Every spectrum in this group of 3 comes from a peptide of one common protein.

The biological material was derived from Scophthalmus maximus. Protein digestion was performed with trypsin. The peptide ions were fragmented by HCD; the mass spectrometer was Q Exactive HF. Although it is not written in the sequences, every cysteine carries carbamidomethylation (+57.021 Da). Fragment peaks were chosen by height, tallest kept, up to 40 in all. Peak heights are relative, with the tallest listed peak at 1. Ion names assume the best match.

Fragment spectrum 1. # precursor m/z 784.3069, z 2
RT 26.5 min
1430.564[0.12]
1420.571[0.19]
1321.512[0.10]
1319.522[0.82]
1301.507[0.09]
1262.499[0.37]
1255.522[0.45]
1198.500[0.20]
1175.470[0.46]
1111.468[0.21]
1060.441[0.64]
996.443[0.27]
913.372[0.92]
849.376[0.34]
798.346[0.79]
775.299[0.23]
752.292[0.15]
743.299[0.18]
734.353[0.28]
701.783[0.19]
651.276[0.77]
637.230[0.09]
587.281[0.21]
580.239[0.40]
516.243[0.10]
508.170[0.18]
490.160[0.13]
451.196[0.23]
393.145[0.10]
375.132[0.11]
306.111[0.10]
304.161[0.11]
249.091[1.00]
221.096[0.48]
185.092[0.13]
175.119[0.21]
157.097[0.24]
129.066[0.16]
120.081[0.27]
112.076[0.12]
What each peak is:
m/z 175.12: y_1 +R
m/z 304.16: y_2 +E
m/z 451.20: y_3 +M[Oxidation]
m/z 580.24: y_4 +E
m/z 651.28: y_5 +A
m/z 798.35: y_6 +F
m/z 913.37: y_7 +D
m/z 1060.44: y_8 +F
m/z 1175.47: y_9 +D
m/z 1262.50: y_10 +S
m/z 1319.52: y_11 +G
m/z 1420.57: y_12 +T
m/z 249.09: b_2 +M[Oxidation]T
m/z 306.11: b_3 +G
m/z 393.15: b_4 +S
m/z 508.17: b_5 +D
m/z 516.24: y_4-CH4SO
m/z 587.28: y_5-CH4SO
m/z 849.38: y_7-CH4SO
m/z 996.44: y_8-CH4SO
m/z 1111.47: y_9-CH4SO
m/z 1198.50: y_10-CH4SO
m/z 1255.52: y_11-CH4SO
m/z 1301.51: y_11-H2O
m/z 701.78: y_12-H2O 2+
m/z 185.09: b_2-CH4SO
m/z 375.13: b_4-H2O
m/z 490.16: b_5-H2O
m/z 637.23: b_6-H2O
m/z 221.10: a_2
m/z 775.30: precursor-H2O 2+
m/z 120.08: imm F
Peptide: M[Oxidation]TGSDFDFAEM[Oxidation]ER
Conf.: confident

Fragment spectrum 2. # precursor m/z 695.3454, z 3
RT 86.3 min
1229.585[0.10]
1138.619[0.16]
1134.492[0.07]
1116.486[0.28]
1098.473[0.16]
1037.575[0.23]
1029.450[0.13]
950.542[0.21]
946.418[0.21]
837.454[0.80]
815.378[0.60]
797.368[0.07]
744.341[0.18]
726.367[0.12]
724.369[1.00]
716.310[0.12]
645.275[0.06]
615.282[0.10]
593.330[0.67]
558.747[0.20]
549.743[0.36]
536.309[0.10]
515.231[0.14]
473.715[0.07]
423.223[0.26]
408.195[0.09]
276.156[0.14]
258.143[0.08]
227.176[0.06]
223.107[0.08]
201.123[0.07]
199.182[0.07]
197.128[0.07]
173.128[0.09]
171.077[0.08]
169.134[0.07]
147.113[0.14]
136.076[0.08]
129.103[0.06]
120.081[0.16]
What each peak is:
m/z 147.11: y_1 +K
m/z 276.16: y_2 +E
m/z 423.22: y_3 +F
m/z 536.31: y_4 +L
m/z 593.33: y_5 +G
m/z 724.37: y_6 +M
m/z 837.45: y_7 +L
m/z 950.54: y_8 +L
m/z 1037.58: y_9 +S
m/z 1138.62: y_10 +T
m/z 197.13: b_2 +VP
m/z 744.34: b_7
m/z 815.38: b_8 +A
m/z 946.42: b_9 +M
m/z 1134.49: b_11 +TS
m/z 129.10: y_1-H2O
m/z 258.14: y_2-H2O
m/z 726.37: y_13-H2O 2+
m/z 797.37: b_8-H2O
m/z 1029.45: b_10-H2O
m/z 1116.49: b_11-H2O
m/z 169.13: a_2
m/z 173.13: internal-SL-CO
m/z 199.18: internal-LL-CO
m/z 201.12: internal-SL
m/z 227.18: internal-LL
m/z 645.28: internal-PSTETE
m/z 120.08: imm F
Peptide: VPSTETEAMTSLLMGLFEK
Conf.: confident

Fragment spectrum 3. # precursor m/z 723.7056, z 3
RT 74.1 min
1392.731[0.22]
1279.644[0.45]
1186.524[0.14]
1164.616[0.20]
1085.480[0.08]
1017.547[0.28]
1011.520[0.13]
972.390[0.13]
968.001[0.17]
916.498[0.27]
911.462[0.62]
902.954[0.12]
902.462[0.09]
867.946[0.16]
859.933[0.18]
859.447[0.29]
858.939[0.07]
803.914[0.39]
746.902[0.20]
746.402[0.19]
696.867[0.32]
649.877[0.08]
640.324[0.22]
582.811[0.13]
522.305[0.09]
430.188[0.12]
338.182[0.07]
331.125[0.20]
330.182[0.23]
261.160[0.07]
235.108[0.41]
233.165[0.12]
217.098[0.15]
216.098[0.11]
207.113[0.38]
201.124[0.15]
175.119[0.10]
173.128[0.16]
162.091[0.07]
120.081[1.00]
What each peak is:
m/z 175.12: y_1 +R
m/z 338.18: y_2 +Y
m/z 522.31: y_4 +AL
m/z 916.50: y_8
m/z 1017.55: y_9 +T
m/z 1164.62: y_10 +F
m/z 582.81: y_10 2+
m/z 1279.64: y_11 +D
m/z 640.32: y_11 2+
m/z 1392.73: y_12 +I
m/z 696.87: y_12 2+
m/z 746.40: y_13 2+ +V
m/z 803.91: y_14 2+ +D
m/z 867.95: y_15 2+ +Q
m/z 911.46: y_16 2+ +S
m/z 968.00: y_17 2+ +L
m/z 1011.52: y_18 2+ +S
m/z 235.11: b_2 +FS
m/z 858.94: y_15-H2O 2+
m/z 902.46: y_16-H2O 2+
m/z 902.95: y_16-NH3 2+
m/z 217.10: b_2-H2O
m/z 330.18: b_3-H2O
m/z 207.11: a_2
m/z 173.13: internal-SL-CO
m/z 201.12: internal-SL
m/z 216.10: internal-SQ
m/z 331.13: internal-SQD
m/z 120.08: imm F
m/z 746.90: y_13 2+ isotope
Peptide: FSLSQDVIDFTGHSLALYR
Conf.: confident

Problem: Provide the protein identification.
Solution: Rab GDP dissociation inhibitor (LOC118300425, A0A8D3C1X4).

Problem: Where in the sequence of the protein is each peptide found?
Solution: VPSTETEAMTSLLMGLFEK (151-169), FSLSQDVIDFTGHSLALYR (207-225), MTGSDFDFAEMER (456-468).

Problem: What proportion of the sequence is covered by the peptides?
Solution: 11% of the sequence (51 out of 479 residues).